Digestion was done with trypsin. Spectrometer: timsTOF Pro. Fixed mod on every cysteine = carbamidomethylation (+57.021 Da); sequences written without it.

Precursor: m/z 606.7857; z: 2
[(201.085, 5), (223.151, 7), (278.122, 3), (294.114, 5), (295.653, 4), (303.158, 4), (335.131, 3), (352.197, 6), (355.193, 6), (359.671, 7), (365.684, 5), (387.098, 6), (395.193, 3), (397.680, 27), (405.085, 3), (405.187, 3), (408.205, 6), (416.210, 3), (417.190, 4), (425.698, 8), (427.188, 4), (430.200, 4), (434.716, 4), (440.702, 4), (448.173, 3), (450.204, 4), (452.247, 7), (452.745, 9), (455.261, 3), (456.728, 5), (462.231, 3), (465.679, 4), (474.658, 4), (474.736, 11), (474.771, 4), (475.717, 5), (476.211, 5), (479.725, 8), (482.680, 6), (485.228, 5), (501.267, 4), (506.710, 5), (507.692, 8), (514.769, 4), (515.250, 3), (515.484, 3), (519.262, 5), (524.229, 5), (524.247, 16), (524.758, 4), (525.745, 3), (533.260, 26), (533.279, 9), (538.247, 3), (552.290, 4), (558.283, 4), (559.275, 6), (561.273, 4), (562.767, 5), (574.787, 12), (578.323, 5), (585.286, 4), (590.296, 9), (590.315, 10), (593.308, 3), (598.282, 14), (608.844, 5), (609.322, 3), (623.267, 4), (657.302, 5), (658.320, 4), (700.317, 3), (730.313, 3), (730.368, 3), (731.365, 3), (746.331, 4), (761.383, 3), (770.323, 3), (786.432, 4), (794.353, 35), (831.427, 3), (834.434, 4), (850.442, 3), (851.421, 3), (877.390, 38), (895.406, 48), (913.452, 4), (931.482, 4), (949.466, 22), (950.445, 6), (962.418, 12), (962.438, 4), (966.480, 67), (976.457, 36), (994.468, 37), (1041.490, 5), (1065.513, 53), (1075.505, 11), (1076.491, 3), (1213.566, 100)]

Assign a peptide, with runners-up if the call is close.
#1 HLTTHGM(ox)TVAE [high]

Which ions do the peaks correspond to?
623.267 (y6) | 962.418 (y9) | 1075.505 (y10) | 538.247 (y10++) | 352.197 (b3) | 590.296 (b5) | 295.653 (b5++) | 794.353 (b7) | 397.680 (b7++) | 895.406 (b8) | 994.468 (b9) | 1065.513 (b10) | 533.260 (b10++) | 201.085 (y2-H2O) | 877.390 (b8-H2O) | 976.457 (b9-H2O) | 524.247 (b10-H2O++) | 223.151 (a2) | 966.480 (a9) | 574.787 (p-CH4SO++) | 598.282 (p-NH3++)

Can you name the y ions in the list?
y6, y9 and y10.

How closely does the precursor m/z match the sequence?
The m/z calculates to 606.7875, so the error is -3.0 ppm.

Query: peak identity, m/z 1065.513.
That peak, m/z 1065.513, is b10: the first 10 residues (HLTTHGMTVA), charge 1+.